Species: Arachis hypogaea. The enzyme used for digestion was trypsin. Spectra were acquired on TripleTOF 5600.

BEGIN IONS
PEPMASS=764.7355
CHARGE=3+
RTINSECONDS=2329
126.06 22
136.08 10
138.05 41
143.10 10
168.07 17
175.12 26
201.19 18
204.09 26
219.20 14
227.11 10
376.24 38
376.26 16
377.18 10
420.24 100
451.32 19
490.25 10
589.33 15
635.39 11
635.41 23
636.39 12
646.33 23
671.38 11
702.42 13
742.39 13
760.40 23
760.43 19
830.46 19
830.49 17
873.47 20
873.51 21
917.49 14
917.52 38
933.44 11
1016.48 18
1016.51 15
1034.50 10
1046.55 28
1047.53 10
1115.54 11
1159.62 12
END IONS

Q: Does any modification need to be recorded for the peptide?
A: Yes. Reportable: an iTRAQ 8-plex tag on the N-terminus.

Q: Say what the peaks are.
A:
175.12,y1
377.18,y3
490.25,y4
589.33,y5
702.42,y6
830.46,y8
917.52,y9
1046.55,y10
1159.62,y11
420.24,b1
646.33,b3
933.44,b6
1034.50,b7
671.38,y13-H2O^2
1016.48,b7-H2O
1115.54,b8-H2O
227.11,int(PE)

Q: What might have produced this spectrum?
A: (itraq8)-DPETGETVLESGALVLSDR
Probability correct: 99%

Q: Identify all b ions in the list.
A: b1, b3, b6 and b7.